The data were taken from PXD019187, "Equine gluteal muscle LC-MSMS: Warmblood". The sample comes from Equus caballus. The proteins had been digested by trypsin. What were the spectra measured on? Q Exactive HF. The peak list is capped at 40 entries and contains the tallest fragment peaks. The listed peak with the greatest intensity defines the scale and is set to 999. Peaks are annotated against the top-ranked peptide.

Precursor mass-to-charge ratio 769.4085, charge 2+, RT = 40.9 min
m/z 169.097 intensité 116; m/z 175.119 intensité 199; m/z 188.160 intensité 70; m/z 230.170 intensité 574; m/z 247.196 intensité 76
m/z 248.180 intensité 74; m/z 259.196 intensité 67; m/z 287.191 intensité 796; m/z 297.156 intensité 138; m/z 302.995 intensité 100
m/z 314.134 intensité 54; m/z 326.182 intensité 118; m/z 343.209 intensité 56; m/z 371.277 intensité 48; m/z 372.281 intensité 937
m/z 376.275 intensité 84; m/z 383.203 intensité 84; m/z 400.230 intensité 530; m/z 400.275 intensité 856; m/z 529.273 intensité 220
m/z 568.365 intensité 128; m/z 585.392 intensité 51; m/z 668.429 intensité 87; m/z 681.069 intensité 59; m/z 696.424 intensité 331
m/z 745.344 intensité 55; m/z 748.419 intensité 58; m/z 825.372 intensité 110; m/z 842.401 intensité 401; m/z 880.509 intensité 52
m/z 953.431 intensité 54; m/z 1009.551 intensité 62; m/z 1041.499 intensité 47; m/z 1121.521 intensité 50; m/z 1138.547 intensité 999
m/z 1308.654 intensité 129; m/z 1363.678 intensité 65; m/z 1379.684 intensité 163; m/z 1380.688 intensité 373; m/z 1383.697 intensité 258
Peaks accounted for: 175.12 [y1 +R], 343.21 [y3 +PA], 400.23 [y4 +G], 529.27 [y5 +E], 745.34 [y7 +SE], 842.40 [y8 +P], 1041.50 [y10 +AQ], 1138.55 [y11 +P], 287.19 [b1 +[TMT6plex]-G], 400.28 [b2 +I], 568.37 [b4 +PA], 696.42 [b5 +Q], 880.51 [b7 +PS], 1009.55 [b8 +E], 326.18 [y3-NH3], 383.20 [y4-NH3], 825.37 [y8-NH3], 953.43 [y9-NH3], 1121.52 [y11-NH3], 259.20 [a1], 372.28 [a2], 668.43 [a5], 169.10 [internal PA], 297.16 [internal PAQ], 314.13 [internal PSE], 230.17 [whole tag]
Candidates, best first:
1. [TMT6plex]-GIPAQPSEEGPAR [near certain, 99%]
Modifications: a TMT 6/10/11-plex tag on the N-terminus
Chemical formula: C63[13C]4H109N18[15N]O22
Calculated monoisotopic mass: 1536.8099 Da
Intensity explained: 82%
Bonds covered: 11 of 12
Source protein: Eukaryotic translation initiation factor 4B (EIF4B, A0A5F5PKQ6)
Location: 473-485